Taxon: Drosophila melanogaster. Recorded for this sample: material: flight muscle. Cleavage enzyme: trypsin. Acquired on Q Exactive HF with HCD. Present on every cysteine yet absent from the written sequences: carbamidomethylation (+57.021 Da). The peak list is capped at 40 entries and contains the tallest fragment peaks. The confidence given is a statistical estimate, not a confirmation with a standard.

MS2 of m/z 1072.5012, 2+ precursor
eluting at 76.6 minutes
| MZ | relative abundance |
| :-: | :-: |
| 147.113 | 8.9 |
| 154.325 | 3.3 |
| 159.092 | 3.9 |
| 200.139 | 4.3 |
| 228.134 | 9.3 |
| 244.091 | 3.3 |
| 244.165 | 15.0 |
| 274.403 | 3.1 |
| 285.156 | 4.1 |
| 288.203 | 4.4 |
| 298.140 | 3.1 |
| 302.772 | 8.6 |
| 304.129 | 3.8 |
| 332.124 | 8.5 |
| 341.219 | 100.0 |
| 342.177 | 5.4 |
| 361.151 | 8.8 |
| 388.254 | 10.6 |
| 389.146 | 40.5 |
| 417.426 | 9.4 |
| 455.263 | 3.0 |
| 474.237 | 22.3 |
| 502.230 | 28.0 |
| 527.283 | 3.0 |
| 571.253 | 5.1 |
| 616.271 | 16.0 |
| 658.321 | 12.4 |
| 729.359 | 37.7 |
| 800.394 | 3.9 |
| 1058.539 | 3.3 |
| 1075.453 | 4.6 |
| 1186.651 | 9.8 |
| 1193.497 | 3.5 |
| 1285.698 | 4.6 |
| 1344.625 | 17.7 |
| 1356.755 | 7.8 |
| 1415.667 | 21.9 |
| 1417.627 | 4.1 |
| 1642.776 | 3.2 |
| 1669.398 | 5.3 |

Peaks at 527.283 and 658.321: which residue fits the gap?
The observed gap, 131.038, agrees with the residue mass of methionine (M), 131.040.

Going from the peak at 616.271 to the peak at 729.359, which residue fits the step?
The distance between the peaks is 113.088, which fits the residue mass of leucine or isoleucine (L/I), 113.084.

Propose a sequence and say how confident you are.
[Gln->pyro-Glu]-QYGGLNIAGNDWTIMADPPK (very likely, 90%)

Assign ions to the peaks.
m/z 147.113: y1
m/z 159.092: immonium W
m/z 200.139: LN-CO internal
m/z 228.134: LN internal
m/z 244.165: y2
m/z 285.156: GLN internal
m/z 304.129: a3
m/z 332.124: b3
m/z 341.219: y3
m/z 342.177: GGLN internal
m/z 361.151: a4
m/z 389.146: b4
m/z 474.237: a5
m/z 502.230: b5
m/z 527.283: y5
m/z 616.271: b6
m/z 658.321: y6
m/z 729.359: b7
m/z 800.394: b8
m/z 1058.539: y9
m/z 1344.625: y12
m/z 1415.667: y13
m/z 1642.776: y15